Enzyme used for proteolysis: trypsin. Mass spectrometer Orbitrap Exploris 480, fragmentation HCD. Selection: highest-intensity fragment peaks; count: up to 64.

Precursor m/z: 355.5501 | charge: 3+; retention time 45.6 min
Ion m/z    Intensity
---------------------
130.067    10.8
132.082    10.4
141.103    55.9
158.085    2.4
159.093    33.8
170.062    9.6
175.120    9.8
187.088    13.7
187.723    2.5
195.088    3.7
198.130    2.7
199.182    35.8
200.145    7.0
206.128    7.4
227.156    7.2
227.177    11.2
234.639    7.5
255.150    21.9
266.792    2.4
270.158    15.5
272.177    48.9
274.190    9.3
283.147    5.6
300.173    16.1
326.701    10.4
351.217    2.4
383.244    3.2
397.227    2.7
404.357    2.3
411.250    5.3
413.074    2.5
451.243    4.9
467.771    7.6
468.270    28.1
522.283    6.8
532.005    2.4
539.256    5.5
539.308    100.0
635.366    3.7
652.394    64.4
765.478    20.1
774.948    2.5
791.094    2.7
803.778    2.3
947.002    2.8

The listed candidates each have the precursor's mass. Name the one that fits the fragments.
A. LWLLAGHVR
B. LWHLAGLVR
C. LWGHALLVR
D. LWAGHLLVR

A, which is LWLLAGHVR. Matched b and y ions per candidate: 13 for A, 5 for B, 6 for C and 6 for D.

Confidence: strong
Assignments:
* 539.308 = y5
* 652.394 = y6
* 272.177 = a2
* 199.182 = internal-LL-CO
* 159.093 = W immonium
* 468.270 = y4
* 765.478 = y7
* 300.173 = b2
* 270.158 = y5++
* 227.177 = internal-LL
* 326.701 = y6++
* 175.120 = y1
* 274.190 = y2
* 467.771 = y8-NH3++
* 234.639 = y4++
* 206.128 = y3++
* 522.283 = y5-NH3
* 411.250 = y3
* 451.243 = y4-NH3
* 635.366 = y6-NH3
* 195.088 = internal-GH
* 383.244 = y7++